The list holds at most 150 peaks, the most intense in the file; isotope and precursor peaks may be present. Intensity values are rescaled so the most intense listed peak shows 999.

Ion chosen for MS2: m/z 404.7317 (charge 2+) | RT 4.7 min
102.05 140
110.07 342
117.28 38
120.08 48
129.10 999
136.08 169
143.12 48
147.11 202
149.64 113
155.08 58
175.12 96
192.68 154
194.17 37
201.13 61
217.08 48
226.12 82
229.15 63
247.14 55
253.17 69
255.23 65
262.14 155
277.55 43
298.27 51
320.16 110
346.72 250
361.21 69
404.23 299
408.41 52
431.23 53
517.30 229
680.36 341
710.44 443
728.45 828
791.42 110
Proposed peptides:
* KYGVVDK, 98%
Modified residues: none; Theoretical neutral mass: 807.4491 Da; Precursor error: -0.3 ppm; Explained intensity: 39%; Bond coverage: 5 of 6
Explained peaks:
y1+	147.11
y2+	262.14
y3+	361.21
y5+	517.30
y6+	680.36
y1-H2O+	129.10
b4-NH3+	431.23
int YGV	320.16
imm. Y	136.08

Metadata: Peptides were generated by digestion with trypsin.